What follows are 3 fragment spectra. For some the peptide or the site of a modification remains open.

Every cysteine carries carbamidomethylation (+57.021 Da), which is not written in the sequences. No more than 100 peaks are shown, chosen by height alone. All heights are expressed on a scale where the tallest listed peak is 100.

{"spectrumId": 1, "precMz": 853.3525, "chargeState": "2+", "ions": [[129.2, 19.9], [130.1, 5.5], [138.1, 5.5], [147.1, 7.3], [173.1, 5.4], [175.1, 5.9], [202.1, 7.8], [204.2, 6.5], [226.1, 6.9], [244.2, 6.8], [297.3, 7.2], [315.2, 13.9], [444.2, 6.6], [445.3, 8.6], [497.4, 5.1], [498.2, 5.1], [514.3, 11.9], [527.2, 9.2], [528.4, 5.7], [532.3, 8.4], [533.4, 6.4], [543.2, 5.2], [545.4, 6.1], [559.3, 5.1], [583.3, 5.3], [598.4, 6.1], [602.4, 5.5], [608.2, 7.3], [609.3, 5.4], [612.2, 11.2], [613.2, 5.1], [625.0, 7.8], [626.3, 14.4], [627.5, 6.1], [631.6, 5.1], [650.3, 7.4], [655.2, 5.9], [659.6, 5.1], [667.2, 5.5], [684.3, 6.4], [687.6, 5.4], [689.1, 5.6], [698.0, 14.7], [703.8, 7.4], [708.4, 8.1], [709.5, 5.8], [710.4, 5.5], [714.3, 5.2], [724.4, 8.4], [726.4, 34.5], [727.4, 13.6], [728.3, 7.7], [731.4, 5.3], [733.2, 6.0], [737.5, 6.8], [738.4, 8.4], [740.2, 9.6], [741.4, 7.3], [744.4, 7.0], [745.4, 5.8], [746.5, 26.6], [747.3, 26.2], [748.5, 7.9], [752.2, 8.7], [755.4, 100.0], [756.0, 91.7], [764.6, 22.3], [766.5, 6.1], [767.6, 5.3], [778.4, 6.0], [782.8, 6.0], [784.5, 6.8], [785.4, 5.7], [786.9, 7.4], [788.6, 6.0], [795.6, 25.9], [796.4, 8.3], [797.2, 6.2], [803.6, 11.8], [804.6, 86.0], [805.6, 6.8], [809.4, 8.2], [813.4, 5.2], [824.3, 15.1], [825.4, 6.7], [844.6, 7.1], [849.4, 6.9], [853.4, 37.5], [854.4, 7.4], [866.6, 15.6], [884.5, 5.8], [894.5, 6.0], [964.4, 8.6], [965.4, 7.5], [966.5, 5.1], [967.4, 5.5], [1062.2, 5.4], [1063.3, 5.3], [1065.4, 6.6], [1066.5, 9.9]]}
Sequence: NSLETVGT[Phospho]PDS[Phospho]GRGR (good, 90%)
Peaks accounted for: 804.6 [precursor-H3PO4^2+], 726.4 [y7-H3PO4], 824.3 [y7], 626.3 [b6-H2O], 315.2 [b3], 514.3 [y5-H3PO4], 612.2 [y5], 527.2 [b5-H2O], 445.3 [y4], 964.4 [y9-H3PO4], 796.4 [y14^2+], 202.1 [b2], 784.5 [b8-H3PO4], 825.4 [y7 isotope], 444.2 [b4], 684.3 [b7-NH3], 627.5 [b6-H2O isotope], 545.4 [b5], 175.1 [y1], 613.2 [y5 isotope]

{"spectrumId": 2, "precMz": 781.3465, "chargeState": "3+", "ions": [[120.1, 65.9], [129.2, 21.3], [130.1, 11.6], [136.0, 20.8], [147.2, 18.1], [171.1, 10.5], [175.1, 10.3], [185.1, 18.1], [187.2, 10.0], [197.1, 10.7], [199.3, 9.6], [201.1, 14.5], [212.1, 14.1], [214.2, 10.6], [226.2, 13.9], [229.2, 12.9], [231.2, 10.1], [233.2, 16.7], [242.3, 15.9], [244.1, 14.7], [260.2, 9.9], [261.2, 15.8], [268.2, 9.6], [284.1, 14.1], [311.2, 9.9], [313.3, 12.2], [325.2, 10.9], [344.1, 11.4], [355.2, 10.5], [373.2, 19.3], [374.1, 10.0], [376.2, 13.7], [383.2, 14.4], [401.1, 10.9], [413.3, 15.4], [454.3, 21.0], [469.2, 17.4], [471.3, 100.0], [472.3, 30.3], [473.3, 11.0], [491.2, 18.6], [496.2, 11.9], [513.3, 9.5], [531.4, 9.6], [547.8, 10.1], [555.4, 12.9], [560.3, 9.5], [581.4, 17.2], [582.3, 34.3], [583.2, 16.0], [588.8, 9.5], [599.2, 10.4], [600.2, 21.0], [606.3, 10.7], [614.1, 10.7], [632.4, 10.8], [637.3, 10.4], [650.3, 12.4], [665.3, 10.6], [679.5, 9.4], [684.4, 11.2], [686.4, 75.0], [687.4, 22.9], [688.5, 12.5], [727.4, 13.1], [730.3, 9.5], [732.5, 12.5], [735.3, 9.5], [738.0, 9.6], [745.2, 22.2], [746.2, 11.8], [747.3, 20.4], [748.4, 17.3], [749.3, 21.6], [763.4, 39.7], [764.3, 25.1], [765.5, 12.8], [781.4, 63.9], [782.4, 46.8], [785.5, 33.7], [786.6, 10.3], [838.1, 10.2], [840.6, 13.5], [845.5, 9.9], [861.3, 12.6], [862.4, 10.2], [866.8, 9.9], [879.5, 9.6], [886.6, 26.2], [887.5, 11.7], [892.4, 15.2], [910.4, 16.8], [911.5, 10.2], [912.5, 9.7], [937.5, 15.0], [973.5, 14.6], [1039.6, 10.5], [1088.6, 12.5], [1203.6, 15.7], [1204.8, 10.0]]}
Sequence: YS[Phospho]SCSTIFLDDSTVSQPNLK (fair, 70%); or YSS[Phospho]CSTIFLDDSTVSQPNLK (speculative, 15%); or YSSCS[Phospho]TIFLDDSTVSQPNLK (speculative, 10%)
Localization is not certain.
Peaks accounted for, assuming the first: 471.3 [y4], 686.4 [y6], 120.1 [immonium F], 785.5 [y7], 472.3 [y4 isotope], 886.6 [y8], 687.4 [y6 isotope], 129.2 [y1-H2O], 147.2 [y1], 581.4 [y5-H2O], 233.2 [b2-H3PO4], 242.3 [y2-H2O], 1203.6 [y11], 973.5 [y9], 861.3 [b7-H2O], 732.5 [y13^2+], 1088.6 [y10], 665.3 [b5], 786.6 [y7 isotope], 1204.8 [y11 isotope], 260.2 [y2]

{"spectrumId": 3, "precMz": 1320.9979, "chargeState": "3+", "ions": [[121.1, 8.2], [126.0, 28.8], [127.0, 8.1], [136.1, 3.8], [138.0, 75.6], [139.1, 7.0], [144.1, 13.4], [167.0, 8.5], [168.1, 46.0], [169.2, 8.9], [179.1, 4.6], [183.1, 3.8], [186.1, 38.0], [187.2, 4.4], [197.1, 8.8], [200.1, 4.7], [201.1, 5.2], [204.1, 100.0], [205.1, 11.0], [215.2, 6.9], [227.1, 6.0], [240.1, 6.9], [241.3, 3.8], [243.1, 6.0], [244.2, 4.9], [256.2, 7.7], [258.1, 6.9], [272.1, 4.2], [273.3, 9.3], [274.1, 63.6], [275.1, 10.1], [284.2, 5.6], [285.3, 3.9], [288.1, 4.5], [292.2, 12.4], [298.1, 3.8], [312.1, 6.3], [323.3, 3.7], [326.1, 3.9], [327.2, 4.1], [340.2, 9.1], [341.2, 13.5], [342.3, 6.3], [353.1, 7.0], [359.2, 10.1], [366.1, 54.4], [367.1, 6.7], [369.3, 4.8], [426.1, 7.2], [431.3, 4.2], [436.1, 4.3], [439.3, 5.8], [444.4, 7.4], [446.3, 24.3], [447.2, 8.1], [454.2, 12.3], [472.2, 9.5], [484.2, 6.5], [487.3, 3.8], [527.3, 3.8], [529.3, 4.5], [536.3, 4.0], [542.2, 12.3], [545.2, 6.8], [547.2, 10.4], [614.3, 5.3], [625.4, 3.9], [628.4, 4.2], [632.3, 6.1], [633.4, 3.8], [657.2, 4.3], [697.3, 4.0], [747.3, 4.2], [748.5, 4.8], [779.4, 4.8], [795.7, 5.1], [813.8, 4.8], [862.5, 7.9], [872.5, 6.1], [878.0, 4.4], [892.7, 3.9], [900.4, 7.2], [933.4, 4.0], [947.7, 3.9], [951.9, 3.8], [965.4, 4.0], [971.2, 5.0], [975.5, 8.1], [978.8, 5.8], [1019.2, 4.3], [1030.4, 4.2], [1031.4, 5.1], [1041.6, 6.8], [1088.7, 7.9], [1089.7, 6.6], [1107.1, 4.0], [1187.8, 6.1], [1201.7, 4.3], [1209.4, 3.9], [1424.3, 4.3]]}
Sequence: no confident match

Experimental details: Biological source: Homo sapiens. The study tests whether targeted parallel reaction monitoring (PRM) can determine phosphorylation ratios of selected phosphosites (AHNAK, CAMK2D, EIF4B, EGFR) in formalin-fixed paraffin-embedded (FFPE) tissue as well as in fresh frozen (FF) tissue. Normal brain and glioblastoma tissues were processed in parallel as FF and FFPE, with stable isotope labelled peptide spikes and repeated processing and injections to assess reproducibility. Instrument of acquisition: Orbitrap Fusion Lumos. Fragments were measured at unit resolution, so match them within 0.5 m/z.